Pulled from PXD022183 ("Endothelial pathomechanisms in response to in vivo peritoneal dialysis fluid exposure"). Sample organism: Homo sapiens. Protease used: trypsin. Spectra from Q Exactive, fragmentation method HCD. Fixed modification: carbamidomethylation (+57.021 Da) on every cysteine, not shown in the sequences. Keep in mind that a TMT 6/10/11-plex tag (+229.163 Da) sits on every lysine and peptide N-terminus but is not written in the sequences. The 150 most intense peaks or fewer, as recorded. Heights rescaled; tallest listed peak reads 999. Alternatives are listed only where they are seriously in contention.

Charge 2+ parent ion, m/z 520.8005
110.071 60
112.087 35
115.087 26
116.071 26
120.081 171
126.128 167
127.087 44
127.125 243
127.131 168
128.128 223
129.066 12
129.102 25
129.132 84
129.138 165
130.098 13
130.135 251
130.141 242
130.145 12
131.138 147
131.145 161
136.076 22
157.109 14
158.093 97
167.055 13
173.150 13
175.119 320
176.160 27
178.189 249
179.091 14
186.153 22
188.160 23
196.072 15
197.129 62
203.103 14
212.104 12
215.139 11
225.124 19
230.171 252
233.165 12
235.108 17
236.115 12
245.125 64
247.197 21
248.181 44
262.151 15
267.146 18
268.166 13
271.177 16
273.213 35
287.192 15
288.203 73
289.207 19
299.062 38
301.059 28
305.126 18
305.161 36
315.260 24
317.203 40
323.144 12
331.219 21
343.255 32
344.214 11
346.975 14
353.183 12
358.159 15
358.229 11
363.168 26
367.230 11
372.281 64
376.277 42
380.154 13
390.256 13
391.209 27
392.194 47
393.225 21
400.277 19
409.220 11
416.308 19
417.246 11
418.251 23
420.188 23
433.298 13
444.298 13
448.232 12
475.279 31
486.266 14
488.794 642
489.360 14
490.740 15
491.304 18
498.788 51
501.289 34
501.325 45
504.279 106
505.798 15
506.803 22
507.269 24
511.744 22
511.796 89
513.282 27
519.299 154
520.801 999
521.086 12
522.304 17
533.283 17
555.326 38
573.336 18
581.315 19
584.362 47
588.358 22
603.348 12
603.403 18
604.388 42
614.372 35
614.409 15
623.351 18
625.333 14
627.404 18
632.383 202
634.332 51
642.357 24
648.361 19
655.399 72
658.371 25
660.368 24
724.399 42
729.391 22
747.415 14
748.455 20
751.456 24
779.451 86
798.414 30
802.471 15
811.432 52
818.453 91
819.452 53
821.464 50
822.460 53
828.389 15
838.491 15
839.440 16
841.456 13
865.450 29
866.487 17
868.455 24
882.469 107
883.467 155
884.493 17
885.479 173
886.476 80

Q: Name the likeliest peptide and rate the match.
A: STTLFSR
Confidence: 0.85
Lower-ranked matches: anything else - 0.15

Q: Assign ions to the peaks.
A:
| m/z | ion |
|---|---|
| 520.801 | precursor++ |
| 175.119 | y1 |
| 230.171 | whole tag |
| 130.135 | reporter ion |
| 127.125 | reporter ion |
| 130.141 | reporter ion |
| 128.128 | reporter ion |
| 632.383 | b4 |
| 120.081 | immonium F |
| 127.131 | reporter ion |
| 126.128 | reporter ion |
| 129.138 | reporter ion |
| 131.145 | reporter ion |
| 131.138 | reporter ion |
| 158.093 | y1-NH3 |
| 511.796 | precursor-H2O++ |
| 779.451 | b5 |
| 129.132 | reporter ion |
| 245.125 | y2-NH3 |
| 392.194 | y3-NH3 |
| 724.399 | y6 |
| 604.388 | a4 |
| 317.203 | b1 |
| 614.372 | b4-H2O |
| 112.087 | immonium R-NH3 |
| 501.289 | b3-H2O |
| 391.209 | y3-H2O |
| 751.456 | a5 |
| 418.251 | b2 |
| 623.351 | y5 |
| 491.304 | a3 |
| 866.487 | b6 |
| 838.491 | a6 |
| 262.151 | y2 |
| 157.109 | y1-H2O |
| 390.256 | a2 |
| 130.145 | reporter ion |
| 409.220 | y3 |

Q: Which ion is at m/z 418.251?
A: That peak, m/z 418.251, is b2: the first 2 residues (ST), charge 1+.

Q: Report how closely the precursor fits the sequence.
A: Calculated m/z 520.8005 implies an error of -0.1 ppm.

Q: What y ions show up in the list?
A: y1, y2, y3, y5 and y6.

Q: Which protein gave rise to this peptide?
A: ATP-citrate synthase (ACLY, P53396), residues 489 to 495.